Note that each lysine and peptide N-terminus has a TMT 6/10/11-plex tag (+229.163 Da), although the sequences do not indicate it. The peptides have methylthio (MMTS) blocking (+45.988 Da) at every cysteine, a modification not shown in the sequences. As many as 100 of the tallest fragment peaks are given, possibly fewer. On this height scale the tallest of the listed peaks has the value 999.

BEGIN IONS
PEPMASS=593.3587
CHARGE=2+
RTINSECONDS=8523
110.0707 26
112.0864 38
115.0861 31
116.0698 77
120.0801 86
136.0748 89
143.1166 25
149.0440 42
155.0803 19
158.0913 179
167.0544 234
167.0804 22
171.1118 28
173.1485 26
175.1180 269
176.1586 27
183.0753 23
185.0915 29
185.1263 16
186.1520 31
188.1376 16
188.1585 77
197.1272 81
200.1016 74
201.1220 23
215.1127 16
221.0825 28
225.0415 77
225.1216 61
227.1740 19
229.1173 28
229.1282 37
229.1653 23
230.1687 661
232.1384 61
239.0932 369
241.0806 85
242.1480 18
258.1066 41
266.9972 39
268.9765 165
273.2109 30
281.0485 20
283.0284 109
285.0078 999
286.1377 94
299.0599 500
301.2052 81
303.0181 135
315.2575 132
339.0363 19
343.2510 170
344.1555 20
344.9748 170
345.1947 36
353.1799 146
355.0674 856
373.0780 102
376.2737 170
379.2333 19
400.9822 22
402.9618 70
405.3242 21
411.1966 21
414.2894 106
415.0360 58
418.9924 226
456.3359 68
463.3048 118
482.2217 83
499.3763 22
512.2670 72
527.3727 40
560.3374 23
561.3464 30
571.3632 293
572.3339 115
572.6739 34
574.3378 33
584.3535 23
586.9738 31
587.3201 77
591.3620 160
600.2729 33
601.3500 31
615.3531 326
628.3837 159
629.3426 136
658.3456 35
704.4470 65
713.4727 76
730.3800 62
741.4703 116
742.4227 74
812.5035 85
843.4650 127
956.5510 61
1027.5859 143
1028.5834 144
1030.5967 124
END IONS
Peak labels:
m/z 230.1687: whole tag
m/z 615.3531: y(6)
m/z 571.3632: b(3)
m/z 175.1180: y(1)
m/z 158.0913: y(1)-17
m/z 343.2510: b(1)
m/z 628.3837: b(4)
m/z 315.2575: a(1)
m/z 843.4650: y(8)
m/z 741.4703: b(5)
m/z 812.5035: b(6)
m/z 713.4727: a(5)
m/z 456.3359: b(2)
m/z 730.3800: y(7)
m/z 112.0864: imm. R-17
m/z 229.1282: y(2)-17
m/z 584.3535: prec-18^2
Peptide candidates: {"LLDGLAQAR": "confident"}
Modifications: only the fixed ones | Elemental formula: C49[13C]4H93N14[15N]O15 | Matched intensity: 26% | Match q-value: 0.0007 | Neutral mass: 1184.703 Da

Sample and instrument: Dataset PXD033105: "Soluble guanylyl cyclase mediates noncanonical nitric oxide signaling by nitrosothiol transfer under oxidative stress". The study covers Mus musculus and Rattus norvegicus. Protease for the digest: trypsin. Instrument for these spectra: Q Exactive HF.